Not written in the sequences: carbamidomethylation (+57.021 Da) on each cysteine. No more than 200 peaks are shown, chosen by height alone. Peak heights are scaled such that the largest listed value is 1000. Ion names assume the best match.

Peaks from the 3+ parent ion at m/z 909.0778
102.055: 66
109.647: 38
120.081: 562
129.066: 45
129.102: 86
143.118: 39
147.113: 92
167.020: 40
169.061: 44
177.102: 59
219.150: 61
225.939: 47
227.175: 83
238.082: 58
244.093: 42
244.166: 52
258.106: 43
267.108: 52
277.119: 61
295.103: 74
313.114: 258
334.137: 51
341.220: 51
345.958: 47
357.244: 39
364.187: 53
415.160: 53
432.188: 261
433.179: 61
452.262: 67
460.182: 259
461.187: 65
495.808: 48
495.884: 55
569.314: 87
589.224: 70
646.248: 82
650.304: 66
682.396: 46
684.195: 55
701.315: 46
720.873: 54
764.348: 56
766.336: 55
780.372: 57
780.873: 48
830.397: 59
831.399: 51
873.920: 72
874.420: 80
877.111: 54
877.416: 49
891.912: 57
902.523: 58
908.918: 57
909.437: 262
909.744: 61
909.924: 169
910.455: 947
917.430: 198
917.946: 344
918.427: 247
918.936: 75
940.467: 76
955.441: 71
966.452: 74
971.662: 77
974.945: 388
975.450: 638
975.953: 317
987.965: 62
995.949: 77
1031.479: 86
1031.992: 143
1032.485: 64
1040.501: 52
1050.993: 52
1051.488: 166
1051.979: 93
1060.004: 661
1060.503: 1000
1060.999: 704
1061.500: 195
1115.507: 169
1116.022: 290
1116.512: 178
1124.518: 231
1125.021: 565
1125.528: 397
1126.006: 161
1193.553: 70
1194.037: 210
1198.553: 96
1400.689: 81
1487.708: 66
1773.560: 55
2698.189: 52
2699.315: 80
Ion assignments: y1 = 147.113, y4 = 569.314, y5 = 682.396, y7 = 940.467, y11 = 1400.689, y12 = 1487.708, y14²⁺ = 830.397, y15²⁺ = 873.920, y16²⁺ = 917.430, y17²⁺ = 974.945, y18²⁺ = 1031.479, y19²⁺ = 1060.004, y20²⁺ = 1124.518, y1-H2O = 129.102, y19-H2O²⁺ = 1050.993, y19-NH3²⁺ = 1051.488, y20-H2O²⁺ = 1115.507, y20-NH3²⁺ = 1116.022, b2-H2O = 169.061, b4-H2O = 313.114, b5-H2O = 460.182, b6-H2O = 589.224, b7-H2O = 646.248, a1 = 102.055, internal HE = 267.108, internal FE = 277.119, internal GFE = 334.137, F immonium = 120.081, b5-H2O 13C = 461.187, y15²⁺ 13C = 874.420, y17²⁺ 13C = 975.450, y17²⁺ 13C2 = 975.953, y19²⁺ 13C = 1060.503, y19²⁺ 13C2 = 1060.999, y19²⁺ 13C3 = 1061.500, y20²⁺ 13C = 1125.021, y20²⁺ 13C2 = 1125.528
Proposed sequence: EGSGFEGLDSSTASSMELEELRHEK
How sure: near certain
Also possible: none close
Modified residues: none
Chemical formula: C112H177N31O46S
Precursor error: -2.5 ppm
Intensity explained: 59%
Order taken from the database: E1-F5, T12-A13, S15-L18, R22-E24

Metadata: The sample analysed here came from Homo sapiens. Sample details: method: Q Exactive, LC-MS/MS. The enzyme used for digestion was trypsin. Fragmented using HCD.